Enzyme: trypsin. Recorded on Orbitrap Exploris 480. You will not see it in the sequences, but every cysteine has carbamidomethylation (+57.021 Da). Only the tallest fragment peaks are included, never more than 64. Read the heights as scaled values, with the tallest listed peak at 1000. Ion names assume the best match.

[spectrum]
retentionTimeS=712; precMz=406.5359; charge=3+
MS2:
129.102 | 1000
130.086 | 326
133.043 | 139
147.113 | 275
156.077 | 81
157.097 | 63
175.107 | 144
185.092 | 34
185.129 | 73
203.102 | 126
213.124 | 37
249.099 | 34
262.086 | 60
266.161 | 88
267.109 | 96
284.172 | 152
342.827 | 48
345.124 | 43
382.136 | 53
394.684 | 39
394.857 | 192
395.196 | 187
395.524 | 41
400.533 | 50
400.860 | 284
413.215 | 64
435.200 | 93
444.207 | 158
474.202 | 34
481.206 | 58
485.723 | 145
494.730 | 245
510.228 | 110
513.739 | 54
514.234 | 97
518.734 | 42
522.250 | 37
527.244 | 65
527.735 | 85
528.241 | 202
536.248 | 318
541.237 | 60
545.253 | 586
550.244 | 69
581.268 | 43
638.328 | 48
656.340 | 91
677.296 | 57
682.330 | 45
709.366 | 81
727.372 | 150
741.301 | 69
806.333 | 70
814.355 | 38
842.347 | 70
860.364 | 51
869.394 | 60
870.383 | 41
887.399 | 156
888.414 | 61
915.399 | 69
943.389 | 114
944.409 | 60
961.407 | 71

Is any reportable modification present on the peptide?
No modification to report.

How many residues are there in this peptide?
Residue count: 10.

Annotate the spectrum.
- y1-H2O+, 129.102
- y1-NH3+, 130.086
- imm. C(cam), 133.043
- y1+, 147.113
- b3-H2O++, 157.097
- internal TT-CO, 175.107
- internal TT-H2O, 185.092
- internal TT, 203.102
- b2-NH3+, 213.124
- internal EH-H2O, 249.099
- internal TC, 262.086
- y2-H2O+, 266.161
- internal EH, 267.109
- y2+, 284.172
- internal DEH, 382.136
- b7-NH3++, 394.684
- parent-H2O+++, 400.533
- parent-NH3+++, 400.860
- y3+, 413.215
- y7-H2O++, 435.200
- y7++, 444.207
- b4-NH3+, 474.202
- y8-H2O++, 485.723
- y8++, 494.730
- y4-H2O+, 510.228
- b9-H2O++, 527.244
- b9-NH3++, 527.735
- y4+, 528.241
- b9++, 536.248
- y9++, 545.253
- y5-H2O+, 638.328
- y5+, 656.340
- y6-H2O+, 709.366
- y6+, 727.372
- y7-H2O+, 869.394
- y7-NH3+, 870.383
- y7+, 887.399

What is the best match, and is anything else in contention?
KTTCAKDEHK [very high, 99%]

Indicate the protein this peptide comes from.
Cystatin kininogen-type domain-containing protein (kng1, A0A8P4KQN8), residues 286 to 295.